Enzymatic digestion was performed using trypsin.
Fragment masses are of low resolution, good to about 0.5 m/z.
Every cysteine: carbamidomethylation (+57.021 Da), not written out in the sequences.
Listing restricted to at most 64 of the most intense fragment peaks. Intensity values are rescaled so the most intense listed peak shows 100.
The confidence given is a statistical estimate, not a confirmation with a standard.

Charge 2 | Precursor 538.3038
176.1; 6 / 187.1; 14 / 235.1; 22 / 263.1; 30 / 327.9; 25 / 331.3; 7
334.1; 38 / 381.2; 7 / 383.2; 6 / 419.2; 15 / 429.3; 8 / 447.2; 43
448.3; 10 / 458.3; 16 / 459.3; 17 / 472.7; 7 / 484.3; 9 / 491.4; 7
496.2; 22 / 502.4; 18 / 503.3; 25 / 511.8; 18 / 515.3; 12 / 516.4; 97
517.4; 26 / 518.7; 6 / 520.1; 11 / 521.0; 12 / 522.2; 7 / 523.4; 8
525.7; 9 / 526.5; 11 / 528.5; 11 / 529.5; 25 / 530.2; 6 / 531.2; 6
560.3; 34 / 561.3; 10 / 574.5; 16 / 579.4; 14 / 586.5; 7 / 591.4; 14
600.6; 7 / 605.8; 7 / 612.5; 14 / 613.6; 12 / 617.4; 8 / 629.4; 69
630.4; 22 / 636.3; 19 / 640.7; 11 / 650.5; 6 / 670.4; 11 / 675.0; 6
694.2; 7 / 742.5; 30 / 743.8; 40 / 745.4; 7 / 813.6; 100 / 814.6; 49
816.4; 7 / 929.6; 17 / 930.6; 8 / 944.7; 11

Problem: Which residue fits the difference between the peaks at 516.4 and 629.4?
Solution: The gap equals 113.0 and corresponds to leucine or isoleucine (L/I), which has a residue mass of 113.1.

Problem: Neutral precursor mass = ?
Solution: The expression (m/z − 1.00728) × 2 evaluates to 1074.593 Da.

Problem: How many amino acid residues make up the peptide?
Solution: It contains 10 residues.

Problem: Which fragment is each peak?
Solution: 235.1 = a2, 263.1 = b2, 331.3 = y3, 334.1 = b3, 419.2 = a4, 429.3 = b4-18, 447.2 = b4, 448.3 = b4 isotope, 459.3 = y4, 516.4 = y5, 517.4 = y5 isotope, 529.5 = prec-18^2+, 560.3 = b5, 561.3 = b5 isotope, 617.4 = b6, 629.4 = y6, 630.4 = y6 isotope, 742.5 = y7, 745.4 = b7, 813.6 = y8, 814.6 = y8 isotope, 816.4 = b8, 929.6 = b9, 930.6 = b9 isotope, 944.7 = y9

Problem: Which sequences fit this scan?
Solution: MMALIGQALK, high, 99%

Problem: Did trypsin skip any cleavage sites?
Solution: No.

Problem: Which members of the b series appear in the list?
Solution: b2, b3, b4, b5, b6, b7, b8 and b9.

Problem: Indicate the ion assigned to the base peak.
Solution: Assignment for m/z 813.6: y8, i.e. the last 8 residues (ALIGQALK), charge 1+.

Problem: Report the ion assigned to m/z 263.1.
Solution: m/z 263.1 is identified as b2, representing the first 2 residues (MM), charge 1+.